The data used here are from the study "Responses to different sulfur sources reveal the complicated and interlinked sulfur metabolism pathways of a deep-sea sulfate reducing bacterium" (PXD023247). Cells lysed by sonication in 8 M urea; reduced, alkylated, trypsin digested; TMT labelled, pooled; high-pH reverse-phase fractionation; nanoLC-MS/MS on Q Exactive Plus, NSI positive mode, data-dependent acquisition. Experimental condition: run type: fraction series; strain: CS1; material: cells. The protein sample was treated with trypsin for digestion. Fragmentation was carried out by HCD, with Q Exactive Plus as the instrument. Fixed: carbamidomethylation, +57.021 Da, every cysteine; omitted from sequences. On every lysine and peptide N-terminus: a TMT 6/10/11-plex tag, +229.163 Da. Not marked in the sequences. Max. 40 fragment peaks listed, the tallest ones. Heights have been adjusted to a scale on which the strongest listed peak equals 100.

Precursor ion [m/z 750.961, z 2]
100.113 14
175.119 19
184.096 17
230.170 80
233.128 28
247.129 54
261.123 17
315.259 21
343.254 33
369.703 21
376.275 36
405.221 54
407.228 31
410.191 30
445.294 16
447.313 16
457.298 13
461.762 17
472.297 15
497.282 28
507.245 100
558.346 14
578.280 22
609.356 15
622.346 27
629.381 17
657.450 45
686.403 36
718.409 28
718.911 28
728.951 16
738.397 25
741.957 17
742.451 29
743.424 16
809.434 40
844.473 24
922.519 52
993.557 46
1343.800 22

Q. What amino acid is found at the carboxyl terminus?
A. Lysine, symbol K.

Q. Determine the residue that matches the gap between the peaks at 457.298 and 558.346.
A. Here the gap is 101.048, a match for threonine (T) with its residue mass of 101.048.

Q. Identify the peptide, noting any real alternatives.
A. {"LNTANTPLAK": "99%"}

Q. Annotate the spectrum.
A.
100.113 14 ?
175.119 19 ?
184.096 17 ?
230.170 80 tag ion
233.128 28 ?
247.129 54 ?
261.123 17 ?
315.259 21 a1
343.254 33 b1
369.703 21 ?
376.275 36 y1
405.221 54 ?
407.228 31 ?
410.191 30 ?
445.294 16 ?
447.313 16 y2
457.298 13 b2
461.762 17 ?
472.297 15 y7++
497.282 28 ?
507.245 100 ?
558.346 14 b3
578.280 22 ?
609.356 15 ?
622.346 27 ?
629.381 17 b4
657.450 45 y4
686.403 36 ?
718.409 28 ?
718.911 28 ?
728.951 16 ?
738.397 25 ?
741.957 17 p-H2O++
742.451 29 p-NH3++
743.424 16 b5
809.434 40 ?
844.473 24 b6
922.519 52 ?
993.557 46 ?
1343.800 22 ?

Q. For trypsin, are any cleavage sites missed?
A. No missed sites.

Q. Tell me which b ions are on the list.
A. b1, b2, b3, b4, b5 and b6.